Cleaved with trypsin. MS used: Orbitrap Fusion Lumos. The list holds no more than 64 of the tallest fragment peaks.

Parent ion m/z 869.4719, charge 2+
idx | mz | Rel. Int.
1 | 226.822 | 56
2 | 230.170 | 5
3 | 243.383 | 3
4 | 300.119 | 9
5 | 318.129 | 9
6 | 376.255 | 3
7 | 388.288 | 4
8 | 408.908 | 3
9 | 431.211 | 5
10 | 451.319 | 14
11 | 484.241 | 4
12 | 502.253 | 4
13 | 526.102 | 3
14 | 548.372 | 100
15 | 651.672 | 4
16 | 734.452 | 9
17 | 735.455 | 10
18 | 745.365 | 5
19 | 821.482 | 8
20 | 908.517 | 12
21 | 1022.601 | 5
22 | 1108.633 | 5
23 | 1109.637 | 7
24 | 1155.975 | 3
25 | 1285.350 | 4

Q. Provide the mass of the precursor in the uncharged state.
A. Evaluating 2 × (m/z − 1.00728) gives 1736.929 Da.

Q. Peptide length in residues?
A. 13 residues long.

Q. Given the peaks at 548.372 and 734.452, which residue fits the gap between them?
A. Taking the difference yields 186.080, in agreement with tryptophan (W), residue mass 186.079.

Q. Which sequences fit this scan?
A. TSELAQSLSSWPK(+304.21)
Confidence: 99%
Lower-ranked matches: n/a

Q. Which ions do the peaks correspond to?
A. 548.372 [y2+]; 451.319 [y1+]; 908.517 [y5+]; 734.452 [y3+]; 318.129 [b3+]; 300.119 [b3-H2O+]; 821.482 [y4+]; 431.211 [b4+]; 1108.633 [y7+]; 502.253 [b5+]; 484.241 [b5-H2O+]

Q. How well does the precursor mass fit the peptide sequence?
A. With a calculated m/z of 869.4708, the error comes to +1.3 ppm.

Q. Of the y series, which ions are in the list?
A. y1, y2, y3, y4, y5 and y7.